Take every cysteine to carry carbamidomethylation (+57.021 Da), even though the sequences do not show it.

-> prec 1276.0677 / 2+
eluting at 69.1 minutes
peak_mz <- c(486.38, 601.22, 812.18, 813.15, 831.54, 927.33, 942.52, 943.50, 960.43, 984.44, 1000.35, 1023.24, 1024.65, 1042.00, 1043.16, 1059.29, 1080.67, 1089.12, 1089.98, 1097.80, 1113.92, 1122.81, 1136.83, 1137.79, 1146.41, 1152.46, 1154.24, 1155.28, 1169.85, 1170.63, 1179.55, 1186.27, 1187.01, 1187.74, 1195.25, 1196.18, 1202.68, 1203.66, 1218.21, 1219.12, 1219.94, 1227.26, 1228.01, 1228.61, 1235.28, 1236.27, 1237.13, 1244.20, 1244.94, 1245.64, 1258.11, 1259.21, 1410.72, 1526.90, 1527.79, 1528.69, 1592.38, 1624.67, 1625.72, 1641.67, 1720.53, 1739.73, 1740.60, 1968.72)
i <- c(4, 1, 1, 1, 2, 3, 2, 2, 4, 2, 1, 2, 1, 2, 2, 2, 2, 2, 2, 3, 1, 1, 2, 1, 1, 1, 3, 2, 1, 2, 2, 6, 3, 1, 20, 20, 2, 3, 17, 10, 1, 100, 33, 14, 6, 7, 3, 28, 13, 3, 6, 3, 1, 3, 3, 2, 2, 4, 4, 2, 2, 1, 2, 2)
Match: GSYM(+15.99)EVEDNRS(+79.97)QVETEDLILK (0.99)
Mods: oxidation on M4 and phosphorylation on S11
Elemental formula: C103H168N27O44PS
Monoisotopic mass: 2550.1197 Da
Intensity explained: 39%
Bonds covered: 4 of 20
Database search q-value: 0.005
Protein's organism: Mus musculus
Measured neutral mass: 2550.121 Da
Residues the ladder does not order: G1-D8, N9-V13, T15-D17, L18-K21
Assignments: p-H3PO4++ 1227.26, y(19)-H2O++ 1195.25, y(13)+ 1624.67, y(4)+ 486.38, y(13)+ iso1 1625.72, y(8)+ 960.43, b(8)+ 927.33, y(13)-H3PO4+ 1526.90, y(13)-H3PO4+ iso1 1527.79, b(20)-H3PO4++ 1154.24, y(7)+ 831.54

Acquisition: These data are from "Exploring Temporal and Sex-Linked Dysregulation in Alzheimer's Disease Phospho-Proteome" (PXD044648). Sample species: Mus musculus. Recorded for this sample: material: hippocampus; time: 9 months of age; extract: TiO2-enriched phosphopeptides. The peptides come from proteins digested with trypsin. Fragmentation: CID; instrument: LTQ Orbitrap Elite. Fragments were measured at unit resolution, so match them within 0.5 m/z.